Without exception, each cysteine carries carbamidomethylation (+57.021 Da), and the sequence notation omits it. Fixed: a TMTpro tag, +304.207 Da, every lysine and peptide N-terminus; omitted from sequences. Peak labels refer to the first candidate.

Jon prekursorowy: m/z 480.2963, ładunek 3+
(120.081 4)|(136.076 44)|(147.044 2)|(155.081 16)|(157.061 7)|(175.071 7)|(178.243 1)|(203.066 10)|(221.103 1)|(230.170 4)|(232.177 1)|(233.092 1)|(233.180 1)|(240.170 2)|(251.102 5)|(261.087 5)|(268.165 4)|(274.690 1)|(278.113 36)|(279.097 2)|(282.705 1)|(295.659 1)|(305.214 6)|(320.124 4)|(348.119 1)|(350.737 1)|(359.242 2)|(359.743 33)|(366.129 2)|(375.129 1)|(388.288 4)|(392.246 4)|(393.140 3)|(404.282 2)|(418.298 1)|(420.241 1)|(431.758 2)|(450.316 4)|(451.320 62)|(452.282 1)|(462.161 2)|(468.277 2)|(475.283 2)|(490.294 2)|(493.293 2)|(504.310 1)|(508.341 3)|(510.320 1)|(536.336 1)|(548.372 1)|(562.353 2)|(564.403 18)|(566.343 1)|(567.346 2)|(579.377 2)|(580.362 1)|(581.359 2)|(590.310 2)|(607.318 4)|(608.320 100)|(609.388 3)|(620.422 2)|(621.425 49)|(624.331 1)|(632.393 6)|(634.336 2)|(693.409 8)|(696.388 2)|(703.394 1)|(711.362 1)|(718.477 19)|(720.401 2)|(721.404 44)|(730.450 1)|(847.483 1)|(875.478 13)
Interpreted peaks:
y1 +K 451.320
y2 +L 564.403
y2^2 282.705
y3 +G 621.425
y4 +P 718.477
y4^2 359.743
b1 +S 392.246
b2 +T 493.293
b3 +D 608.320
b4 +L 721.404
b6 +PG 875.478
b2-H2O 475.283
b3-H2O 590.310
b4-H2O 703.394
a4 693.409
a6 847.483
internal PG 155.081
internal LPG 268.165
tag ion 305.214
Putative peptide: STDLPGLK, 0.99
Calculated mass: 1437.8688 Da
Precursor mass error: -1.2 ppm
Matched intensity: 64%
Cleavages seen: 7 of 7
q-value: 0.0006
From protein: Tenascin (TNC, P24821)
Protein positions: 1219-1226
Neutral mass: 1437.867 Da

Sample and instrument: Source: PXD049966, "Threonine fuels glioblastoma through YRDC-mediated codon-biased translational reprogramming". The sample analysed here came from Homo sapiens. Recorded for this sample: strain: GSC456; material: glioblastoma stem cells; health: glioblastoma; fraction: 04. Proteins were cut into peptides with trypsin. These are HCD spectra acquired on Orbitrap Fusion Lumos.